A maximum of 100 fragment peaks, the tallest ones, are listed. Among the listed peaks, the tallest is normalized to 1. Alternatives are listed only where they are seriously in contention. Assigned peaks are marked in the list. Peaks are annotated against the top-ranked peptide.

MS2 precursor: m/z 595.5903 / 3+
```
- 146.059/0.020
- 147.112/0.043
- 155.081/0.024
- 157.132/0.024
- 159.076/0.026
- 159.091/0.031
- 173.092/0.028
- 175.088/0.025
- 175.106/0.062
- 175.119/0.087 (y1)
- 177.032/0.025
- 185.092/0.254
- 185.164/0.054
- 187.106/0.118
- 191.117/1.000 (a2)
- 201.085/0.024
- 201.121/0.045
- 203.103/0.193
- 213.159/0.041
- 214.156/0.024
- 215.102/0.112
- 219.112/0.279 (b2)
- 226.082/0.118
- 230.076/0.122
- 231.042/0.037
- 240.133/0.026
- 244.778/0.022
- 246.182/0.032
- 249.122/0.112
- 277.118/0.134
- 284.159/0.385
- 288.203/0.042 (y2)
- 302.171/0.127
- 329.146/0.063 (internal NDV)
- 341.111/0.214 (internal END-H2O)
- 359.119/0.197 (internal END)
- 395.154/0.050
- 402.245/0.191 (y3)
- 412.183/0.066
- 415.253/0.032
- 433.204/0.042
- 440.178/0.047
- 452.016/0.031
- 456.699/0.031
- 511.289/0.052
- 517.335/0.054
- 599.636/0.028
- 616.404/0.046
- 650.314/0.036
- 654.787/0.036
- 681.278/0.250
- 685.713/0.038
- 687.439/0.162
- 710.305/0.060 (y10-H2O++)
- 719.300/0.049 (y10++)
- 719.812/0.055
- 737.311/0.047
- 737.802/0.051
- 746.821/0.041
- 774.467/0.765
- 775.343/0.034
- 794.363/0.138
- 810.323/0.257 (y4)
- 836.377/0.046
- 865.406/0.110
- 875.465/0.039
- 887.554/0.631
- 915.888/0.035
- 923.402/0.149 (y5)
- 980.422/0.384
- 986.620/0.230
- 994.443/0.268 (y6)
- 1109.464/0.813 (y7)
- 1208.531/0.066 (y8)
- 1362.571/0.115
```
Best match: AFENDVDALC(gsh)NLR, probability 0.90
PTMs: glutathionylation on C10
Chemical formula: C72H113N21O28S2
Monoisotopic mass: 1783.7505 Da
Precursor error: -0.8 ppm
Bonds covered: 10 of 12
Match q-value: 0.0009
Protein: Propionyl-CoA carboxylase beta chain, mitochondrial (PCCB, P05166)
Protein's organism: Homo sapiens

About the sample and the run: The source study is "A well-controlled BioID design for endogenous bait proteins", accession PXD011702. Taxon: Homo sapiens. Conditions of this sample: strain: HCT116; material: cells; treatment: doxorubicin and biotin; dose: doxorubicin 1 µM; biotin 50 µM; time: 24 h; medium: McCoy's 5A with dialyzed FBS; extract: streptavidin enrichment of biotinylated proteins. Digest: trypsin. The mass spectrometer used for acquisition was Q Exactive. Fragment m/z values are singly charged equivalents where a charge could be assigned, and as recorded otherwise.